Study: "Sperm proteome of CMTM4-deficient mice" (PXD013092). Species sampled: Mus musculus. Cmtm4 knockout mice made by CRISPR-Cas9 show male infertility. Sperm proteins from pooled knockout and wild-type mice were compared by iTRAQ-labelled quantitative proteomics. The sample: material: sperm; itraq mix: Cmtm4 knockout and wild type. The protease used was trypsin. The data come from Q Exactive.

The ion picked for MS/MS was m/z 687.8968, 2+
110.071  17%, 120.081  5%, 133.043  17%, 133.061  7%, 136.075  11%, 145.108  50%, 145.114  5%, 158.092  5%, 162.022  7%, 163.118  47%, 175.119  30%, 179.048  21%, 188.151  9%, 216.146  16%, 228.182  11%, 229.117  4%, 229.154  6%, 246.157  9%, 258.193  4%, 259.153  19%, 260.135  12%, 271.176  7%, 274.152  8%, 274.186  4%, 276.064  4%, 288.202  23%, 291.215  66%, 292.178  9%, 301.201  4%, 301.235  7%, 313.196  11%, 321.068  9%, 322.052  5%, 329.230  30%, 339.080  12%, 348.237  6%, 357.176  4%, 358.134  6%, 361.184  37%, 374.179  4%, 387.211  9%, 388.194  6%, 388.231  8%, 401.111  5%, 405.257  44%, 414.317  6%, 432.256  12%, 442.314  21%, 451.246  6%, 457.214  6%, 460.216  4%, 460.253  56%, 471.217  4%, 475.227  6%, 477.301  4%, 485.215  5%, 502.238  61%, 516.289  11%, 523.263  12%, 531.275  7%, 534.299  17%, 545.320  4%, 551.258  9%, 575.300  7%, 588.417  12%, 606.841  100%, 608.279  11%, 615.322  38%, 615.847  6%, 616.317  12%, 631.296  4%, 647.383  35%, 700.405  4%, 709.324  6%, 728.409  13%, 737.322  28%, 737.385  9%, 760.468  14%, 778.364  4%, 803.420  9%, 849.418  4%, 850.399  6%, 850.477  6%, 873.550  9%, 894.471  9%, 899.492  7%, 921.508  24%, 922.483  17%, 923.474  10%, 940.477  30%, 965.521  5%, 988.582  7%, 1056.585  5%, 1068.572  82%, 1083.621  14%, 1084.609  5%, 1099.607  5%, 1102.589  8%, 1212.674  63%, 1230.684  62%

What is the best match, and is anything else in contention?
[+144.1021]-NQDLILENK[+144.1021]
Certainty: 99%

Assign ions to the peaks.
145.108 [whole tag], 259.153 [b1], 274.186 [y1-NH3], 291.215 [y1], 357.176 [internal QDL], 387.211 [b2], 388.231 [y2-NH3], 405.257 [y2], 485.215 [b3-NH3], 502.238 [b3], 516.289 [y3-H2O], 534.299 [y3], 615.322 [b4], 647.383 [y4], 728.409 [b5], 760.468 [y5], 873.550 [y6], 988.582 [y7], 1099.607 [y8-NH3]

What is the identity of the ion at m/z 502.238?
The peak at m/z 502.238 belongs to b3, i.e. the first 3 residues (NQD), charge 1+.

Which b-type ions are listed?
b1, b2, b3, b4 and b5.

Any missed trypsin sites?
No site was missed.